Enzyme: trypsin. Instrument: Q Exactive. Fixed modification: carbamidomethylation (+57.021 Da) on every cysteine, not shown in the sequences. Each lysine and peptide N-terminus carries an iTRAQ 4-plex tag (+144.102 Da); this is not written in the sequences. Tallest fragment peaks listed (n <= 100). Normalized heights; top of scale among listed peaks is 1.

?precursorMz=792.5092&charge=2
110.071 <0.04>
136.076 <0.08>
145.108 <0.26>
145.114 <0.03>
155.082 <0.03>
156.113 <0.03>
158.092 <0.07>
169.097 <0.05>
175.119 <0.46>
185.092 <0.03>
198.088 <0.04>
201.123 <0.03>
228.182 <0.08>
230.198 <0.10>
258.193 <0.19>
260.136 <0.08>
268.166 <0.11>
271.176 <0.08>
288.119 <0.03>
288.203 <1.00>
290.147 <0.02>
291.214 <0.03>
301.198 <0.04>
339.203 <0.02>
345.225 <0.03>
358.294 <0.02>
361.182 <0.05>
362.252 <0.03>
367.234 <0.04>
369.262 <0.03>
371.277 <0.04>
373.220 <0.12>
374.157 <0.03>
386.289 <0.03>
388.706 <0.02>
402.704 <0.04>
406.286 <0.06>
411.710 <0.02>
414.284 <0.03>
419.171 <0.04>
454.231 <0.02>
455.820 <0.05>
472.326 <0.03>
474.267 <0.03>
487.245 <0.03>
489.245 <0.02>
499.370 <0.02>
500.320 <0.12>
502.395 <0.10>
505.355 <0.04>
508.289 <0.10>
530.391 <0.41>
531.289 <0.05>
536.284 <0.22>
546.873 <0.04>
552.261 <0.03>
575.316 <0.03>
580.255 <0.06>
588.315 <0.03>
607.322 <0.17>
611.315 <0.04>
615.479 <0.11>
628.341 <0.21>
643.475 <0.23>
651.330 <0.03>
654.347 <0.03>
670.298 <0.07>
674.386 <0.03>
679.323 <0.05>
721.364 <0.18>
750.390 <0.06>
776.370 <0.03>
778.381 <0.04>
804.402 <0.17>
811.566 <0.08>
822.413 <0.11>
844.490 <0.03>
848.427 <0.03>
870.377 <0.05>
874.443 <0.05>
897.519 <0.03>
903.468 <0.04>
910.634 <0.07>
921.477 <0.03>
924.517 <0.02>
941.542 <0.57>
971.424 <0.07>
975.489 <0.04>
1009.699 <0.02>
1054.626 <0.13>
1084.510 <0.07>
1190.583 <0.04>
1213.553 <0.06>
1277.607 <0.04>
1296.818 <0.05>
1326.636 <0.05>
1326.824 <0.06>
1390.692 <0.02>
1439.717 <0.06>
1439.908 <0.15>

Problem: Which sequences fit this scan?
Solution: LKLPAVVTADLR (near certain, 99%)

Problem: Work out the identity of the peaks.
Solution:
* 175.12 = y1
* 288.20 = y2
* 474.27 = y4
* 575.32 = y5
* 674.39 = y6
* 844.49 = y8
* 941.54 = y9
* 1054.63 = y10
* 1326.82 = y11
* 258.19 = b1
* 530.39 = b2
* 643.48 = b3
* 811.57 = b5
* 910.63 = b6
* 455.82 = b6^2
* 1009.70 = b7
* 505.36 = b7^2
* 1296.82 = b10
* 158.09 = y1-NH3
* 271.18 = y2-NH3
* 924.52 = y9-NH3
* 546.87 = b8-H2O^2
* 230.20 = a1
* 502.40 = a2
* 615.48 = a3
* 169.10 = int. PA
* 201.12 = int. VT
* 268.17 = int. PAV
* 288.12 = int. TAD
* 358.29 = int. KL-CO
* 367.23 = int. PAVV
* 386.29 = int. KL
* 145.11 = whole tag